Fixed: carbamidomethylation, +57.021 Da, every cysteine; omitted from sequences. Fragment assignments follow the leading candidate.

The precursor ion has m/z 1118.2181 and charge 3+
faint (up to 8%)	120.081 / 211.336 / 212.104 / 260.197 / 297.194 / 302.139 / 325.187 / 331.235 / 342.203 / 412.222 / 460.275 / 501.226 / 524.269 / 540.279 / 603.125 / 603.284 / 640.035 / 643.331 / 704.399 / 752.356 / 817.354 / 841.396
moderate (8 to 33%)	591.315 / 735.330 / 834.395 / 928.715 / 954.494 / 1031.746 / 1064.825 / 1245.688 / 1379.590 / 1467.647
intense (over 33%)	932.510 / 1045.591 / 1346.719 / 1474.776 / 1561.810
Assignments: 260.197 (y2 +IK), 331.235 (y3 +A), 460.275 (y4 +E), 591.315 (y5 +M), 704.399 (y6 +L), 932.510 (y8 +DL), 1045.591 (y9 +L), 1245.688 (y11 +EA), 1346.719 (y12 +T), 1474.776 (y14 +GA), 1561.810 (y15 +S), 735.330 (b7), 834.395 (b8 +V), 1467.647 (b15), 212.104 (int(PN)), 325.187 (int(PNI)), 342.203 (int(LDL)), 540.279 (int(PNISGA)), 120.081 (imm(F))
Candidates, best first: {"YGLDATNVGDEGGFAPNISGATEALDLLMEAIK": 0.90}
Monoisotopic mass: 3351.6181 Da
Bonds covered: 14 of 32
From protein: Enolase 2 (ENO2, Q9BPL7)
Location: 207-239

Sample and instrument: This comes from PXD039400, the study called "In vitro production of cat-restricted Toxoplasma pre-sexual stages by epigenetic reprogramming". Species listed for the study: Homo sapiens and Toxoplasma gondii RH. Proteins were digested with trypsin. Mass spectrometer used: Q Exactive HF.